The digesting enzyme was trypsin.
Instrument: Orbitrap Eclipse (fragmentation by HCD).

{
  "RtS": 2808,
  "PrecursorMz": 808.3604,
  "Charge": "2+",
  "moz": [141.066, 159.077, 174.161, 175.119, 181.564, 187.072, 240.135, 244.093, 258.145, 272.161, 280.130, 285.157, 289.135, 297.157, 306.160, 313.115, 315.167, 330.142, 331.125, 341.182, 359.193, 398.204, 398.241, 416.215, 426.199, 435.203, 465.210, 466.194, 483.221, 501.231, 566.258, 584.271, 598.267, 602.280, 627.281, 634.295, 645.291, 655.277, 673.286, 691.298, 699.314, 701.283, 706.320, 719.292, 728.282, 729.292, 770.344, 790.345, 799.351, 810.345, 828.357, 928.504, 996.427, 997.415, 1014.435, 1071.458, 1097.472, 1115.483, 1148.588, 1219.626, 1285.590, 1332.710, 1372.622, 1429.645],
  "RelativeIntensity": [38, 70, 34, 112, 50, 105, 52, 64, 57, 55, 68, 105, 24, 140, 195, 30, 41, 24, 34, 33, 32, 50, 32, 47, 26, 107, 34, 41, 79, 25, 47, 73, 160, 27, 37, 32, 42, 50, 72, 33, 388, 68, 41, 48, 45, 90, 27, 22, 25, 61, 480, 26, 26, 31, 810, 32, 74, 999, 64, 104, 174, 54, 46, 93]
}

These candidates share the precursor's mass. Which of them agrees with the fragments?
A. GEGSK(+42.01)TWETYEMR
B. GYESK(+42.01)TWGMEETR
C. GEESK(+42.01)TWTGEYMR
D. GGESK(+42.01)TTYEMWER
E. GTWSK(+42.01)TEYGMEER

A - GEGSK(+42.01)TWETYEMR. In terms of matched b and y ions, the counts are 16 for A, 1 for B, 6 for C, 9 for D and 3 for E.

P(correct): 99%
Identified fragments:
159.077: a(2)+
175.119: y(1)+
187.072: b(2)+
240.135: SK(+42.01)-H2O internal
244.093: b(3)+
258.145: SK(+42.01) internal
272.161: K(+42.01)T internal
289.135: y(2)-NH3+
297.157: GSK(+42.01)-H2O internal
306.160: y(2)+
313.115: b(4)-H2O+
315.167: GSK(+42.01) internal
331.125: b(4)+
341.182: SK(+42.01)T-H2O internal
359.193: SK(+42.01)T internal
416.215: GSK(+42.01)T internal
435.203: y(3)+
483.221: b(5)-H2O+
501.231: b(5)+
584.271: b(6)-H2O+
598.267: y(4)+
602.280: b(6)+
634.295: y(9)-H2O++
699.314: y(5)+
706.320: y(11)-H2O++
770.344: b(7)-H2O+
799.351: precursor-H2O++
810.345: y(6)-H2O+
828.357: y(6)+
996.427: y(7)-H2O+
997.415: y(7)-NH3+
1014.435: y(7)+
1097.472: y(8)-H2O+
1115.483: y(8)+
1285.590: y(9)+
1372.622: y(10)+
1429.645: y(11)+